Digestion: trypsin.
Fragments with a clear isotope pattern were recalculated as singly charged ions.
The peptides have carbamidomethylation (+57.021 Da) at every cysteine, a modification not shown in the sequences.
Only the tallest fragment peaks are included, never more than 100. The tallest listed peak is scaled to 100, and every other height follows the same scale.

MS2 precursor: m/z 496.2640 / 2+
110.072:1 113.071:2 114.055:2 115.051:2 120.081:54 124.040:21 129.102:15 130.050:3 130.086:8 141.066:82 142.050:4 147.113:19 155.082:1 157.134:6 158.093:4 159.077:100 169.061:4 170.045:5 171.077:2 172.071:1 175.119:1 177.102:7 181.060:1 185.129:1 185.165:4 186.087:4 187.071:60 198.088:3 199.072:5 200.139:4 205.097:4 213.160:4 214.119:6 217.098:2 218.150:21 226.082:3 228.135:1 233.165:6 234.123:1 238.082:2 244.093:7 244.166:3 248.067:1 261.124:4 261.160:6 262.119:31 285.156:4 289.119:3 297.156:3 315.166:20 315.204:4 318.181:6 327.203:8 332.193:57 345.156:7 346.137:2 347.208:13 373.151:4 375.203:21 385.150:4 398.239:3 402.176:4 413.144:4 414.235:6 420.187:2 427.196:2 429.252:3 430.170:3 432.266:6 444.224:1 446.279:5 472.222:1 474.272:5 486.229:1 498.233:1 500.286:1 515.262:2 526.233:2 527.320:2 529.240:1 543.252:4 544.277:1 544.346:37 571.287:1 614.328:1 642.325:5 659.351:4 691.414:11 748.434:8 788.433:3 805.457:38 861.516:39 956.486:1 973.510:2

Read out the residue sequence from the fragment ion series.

For the precursor at m/z 496.2640 in charge state 2+, the neutral mass is 990.513 Da.

For the y series, read from the C-terminus and start from water plus a proton (19.018):
y1 147.113: +128.095 = K
y2 218.150: +71.037 = A
y3 332.193: +114.043 = N
y5 544.346: +212.153 = possibly L/I + V (order not shown)
y6 691.414: +147.068 = F
y7 748.434: +57.020 = G
y8 805.457: +57.023 = G
From the last y ion to the intact peptide (MH+): 186.06 = possibly W, or A + D, or E + G (order not shown)

For the b series, read from the N-terminus and start from a proton (1.007):
b? 187.071: +186.064 = possibly W, or A + D, or E + G (order not shown)
b? 244.093: +57.022 = G

Putting the steps together: {186.064}GGF{212.153}NAK. This is not a full sequence.

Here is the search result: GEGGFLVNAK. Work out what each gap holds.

- GE: calculated 186.064, observed 186.064
- LV: calculated 212.152, observed 212.153
Peptide mass: 990.513 Da (calculated).

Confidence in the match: very high
Peak labels:
  147.113 y1+
  218.150 y2+
  332.193 y3+
  544.346 y5+
  691.414 y6+
  748.434 y7+
  805.457 y8+
  187.071 b2+
  244.093 b3+
  129.102 y1-H2O+
  130.086 y1-NH3+
  200.139 y2-H2O+
  315.166 y3-NH3+
  414.235 y4-NH3+
  527.320 y5-NH3+
  788.433 y8-NH3+
  169.061 b2-H2O+
  226.082 b3-H2O+
  430.170 b5-H2O+
  543.252 b6-H2O+
  642.325 b7-H2O+
  159.077 a2+
  115.051 internal-GG
  158.093 internal-NA-CO
  177.102 internal-GF-CO
  185.165 internal-LV-CO
  186.087 internal-NA
  205.097 internal-GF
  213.160 internal-LV
  214.119 internal-VN
  233.165 internal-FL-CO
  261.160 internal-FL
  262.119 internal-GGF
  285.156 internal-VNA
  318.181 internal-GFL
  327.203 internal-LVN
  375.203 internal-GGFL
  398.239 internal-LVNA
  474.272 internal-FLVN
  120.081 F immonium